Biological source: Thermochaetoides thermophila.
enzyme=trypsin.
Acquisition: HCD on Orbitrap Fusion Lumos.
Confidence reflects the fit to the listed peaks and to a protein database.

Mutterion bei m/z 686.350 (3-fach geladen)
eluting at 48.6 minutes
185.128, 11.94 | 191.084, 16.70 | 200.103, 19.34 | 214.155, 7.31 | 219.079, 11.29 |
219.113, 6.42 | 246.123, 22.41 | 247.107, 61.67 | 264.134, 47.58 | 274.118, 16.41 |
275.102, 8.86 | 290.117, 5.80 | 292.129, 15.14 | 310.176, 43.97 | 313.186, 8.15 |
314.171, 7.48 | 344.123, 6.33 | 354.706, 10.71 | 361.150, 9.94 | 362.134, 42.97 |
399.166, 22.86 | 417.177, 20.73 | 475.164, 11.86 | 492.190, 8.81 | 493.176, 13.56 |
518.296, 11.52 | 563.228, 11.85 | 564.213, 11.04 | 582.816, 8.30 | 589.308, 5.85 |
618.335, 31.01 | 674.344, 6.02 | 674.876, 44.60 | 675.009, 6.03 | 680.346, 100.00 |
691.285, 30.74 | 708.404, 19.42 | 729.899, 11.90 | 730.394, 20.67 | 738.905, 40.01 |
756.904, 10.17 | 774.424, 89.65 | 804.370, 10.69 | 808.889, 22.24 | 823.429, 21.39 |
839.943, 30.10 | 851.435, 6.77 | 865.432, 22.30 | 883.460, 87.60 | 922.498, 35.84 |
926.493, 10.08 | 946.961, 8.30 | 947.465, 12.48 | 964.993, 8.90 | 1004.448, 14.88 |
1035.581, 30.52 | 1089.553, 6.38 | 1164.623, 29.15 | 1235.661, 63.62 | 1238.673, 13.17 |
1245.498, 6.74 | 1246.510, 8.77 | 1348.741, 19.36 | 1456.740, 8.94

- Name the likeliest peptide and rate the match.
  QYSMAQIAELVDREIYK [near certain, 99%]

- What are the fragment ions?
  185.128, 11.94 [internal-IA] | 191.084, 16.70 [internal-SM-CO] | 200.103, 19.34 [internal-AQ] | 214.155, 7.31 [unassigned] | 219.079, 11.29 [internal-SM] |
219.113, 6.42 [unassigned] | 246.123, 22.41 [unassigned] | 247.107, 61.67 [unassigned] | 264.134, 47.58 [a2] | 274.118, 16.41 [b2-H2O] |
275.102, 8.86 [b2-NH3] | 290.117, 5.80 [internal-SMA] | 292.129, 15.14 [b2] | 310.176, 43.97 [y2] | 313.186, 8.15 [internal-AQI] |
314.171, 7.48 [internal-IAE] | 344.123, 6.33 [unassigned] | 354.706, 10.71 [y5(2+)] | 361.150, 9.94 [b3-H2O] | 362.134, 42.97 [b3-NH3] |
399.166, 22.86 [unassigned] | 417.177, 20.73 [unassigned] | 475.164, 11.86 [unassigned] | 492.190, 8.81 [b4-H2O] | 493.176, 13.56 [b4-NH3] |
518.296, 11.52 [y8(2+)] | 563.228, 11.85 [b5-H2O] | 564.213, 11.04 [b5-NH3] | 582.816, 8.30 [y9(2+)] | 589.308, 5.85 [y15(3+)] |
618.335, 31.01 [y10(2+)] | 674.344, 6.02 [unassigned] | 674.876, 44.60 [y11(2+)] | 675.009, 6.03 [unassigned] | 680.346, 100.00 [precursor-H2O(3+)] |
691.285, 30.74 [b6-H2O] | 708.404, 19.42 [y5] | 729.899, 11.90 [y12-H2O(2+)] | 730.394, 20.67 [y12-NH3(2+)] | 738.905, 40.01 [y12(2+)] |
756.904, 10.17 [unassigned] | 774.424, 89.65 [y13(2+)] | 804.370, 10.69 [b7-H2O] | 808.889, 22.24 [b14-H2O(2+)] | 823.429, 21.39 [y6] |
839.943, 30.10 [y14(2+)] | 851.435, 6.77 [unassigned] | 865.432, 22.30 [b15-H2O(2+)] | 883.460, 87.60 [y15(2+)] | 922.498, 35.84 [y7] |
926.493, 10.08 [unassigned] | 946.961, 8.30 [b16-H2O(2+)] | 947.465, 12.48 [b16-H2O(2+) 13C] | 964.993, 8.90 [y16(2+)] | 1004.448, 14.88 [b9-H2O] |
1035.581, 30.52 [y8] | 1089.553, 6.38 [unassigned] | 1164.623, 29.15 [y9] | 1235.661, 63.62 [y10] | 1238.673, 13.17 [unassigned] |
1245.498, 6.74 [unassigned] | 1246.510, 8.77 [unassigned] | 1348.741, 19.36 [y11] | 1456.740, 8.94 [unassigned]